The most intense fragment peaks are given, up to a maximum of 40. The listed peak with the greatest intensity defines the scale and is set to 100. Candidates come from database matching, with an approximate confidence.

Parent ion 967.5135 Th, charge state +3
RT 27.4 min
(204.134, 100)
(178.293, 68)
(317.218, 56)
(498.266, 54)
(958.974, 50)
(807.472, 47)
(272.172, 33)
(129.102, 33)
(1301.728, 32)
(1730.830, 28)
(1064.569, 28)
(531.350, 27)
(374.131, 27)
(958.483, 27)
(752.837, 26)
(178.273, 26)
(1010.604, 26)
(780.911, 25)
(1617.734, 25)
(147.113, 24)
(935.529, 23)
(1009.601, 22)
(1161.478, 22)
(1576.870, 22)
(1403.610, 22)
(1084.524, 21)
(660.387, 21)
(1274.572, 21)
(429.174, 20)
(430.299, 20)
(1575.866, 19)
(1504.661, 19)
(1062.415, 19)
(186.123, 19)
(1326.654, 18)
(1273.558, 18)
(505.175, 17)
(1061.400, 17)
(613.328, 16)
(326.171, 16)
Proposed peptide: TPESVVSTGPELQPLTSIEQPVIPEPR (confidence 90%)
Precursor mass error: +0.3 ppm | Matched intensity: 21% | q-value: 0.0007 | Source protein: Mediator of DNA damage checkpoint protein 1 (Mdc1, Q5PSV9) | Location: 1173-1199 | Taxon: Mus musculus | Residues the ladder does not order: T1-E11, L12-Q13, P14-I18, P21-I23, P24-E25, P26-R27
Identified fragments: 272.172 (y2) | 498.266 (y4) | 807.472 (y7) | 935.529 (y8) | 1064.569 (y9) | 1084.524 (b11) | 1575.866 (y14) | 1576.870 (y14 isotope)

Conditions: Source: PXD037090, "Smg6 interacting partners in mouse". Biological source: Mus musculus. The sample: material: chromatoid body from testis; genotype: Smg6 germ-cell conditional knockout (Ngn3-Cre); extract: DDX4 immunoprecipitation (chromatoid body isolation). The enzyme used for digestion was trypsin. Spectra were acquired by HCD fragmentation; the instrument was LTQ Orbitrap Elite.